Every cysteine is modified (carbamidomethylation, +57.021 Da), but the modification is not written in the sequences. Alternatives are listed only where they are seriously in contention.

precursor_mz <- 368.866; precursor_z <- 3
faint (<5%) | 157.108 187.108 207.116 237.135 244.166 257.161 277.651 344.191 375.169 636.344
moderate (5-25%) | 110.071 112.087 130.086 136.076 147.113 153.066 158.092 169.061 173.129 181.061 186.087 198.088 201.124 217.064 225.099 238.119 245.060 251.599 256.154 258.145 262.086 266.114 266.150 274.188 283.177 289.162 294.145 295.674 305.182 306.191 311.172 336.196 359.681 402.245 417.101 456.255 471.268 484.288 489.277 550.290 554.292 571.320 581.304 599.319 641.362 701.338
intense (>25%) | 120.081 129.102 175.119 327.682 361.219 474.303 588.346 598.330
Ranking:
#1 LREGMNVGTK - 90%
Modified residues: none | Molecular formula: C45H81N15O15S | Intensity explained: 10% | Bonds covered: 4 of 9 | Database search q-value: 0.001 | Observed mass: 1103.576 Da | Order taken from the database: L1-G4, M5-N6, G8-T9
Labelled peaks: y(1)-H2O at 129.10, y(1) at 147.11, y(1)-NH3 at 130.09, b(6) at 701.34, y(3) at 305.18, b(4) at 456.26, Imm-R-NH3 at 112.09

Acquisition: Digestion enzyme: trypsin. Peptides were fragmented with HCD and the spectra were recorded on Orbitrap Exploris 480.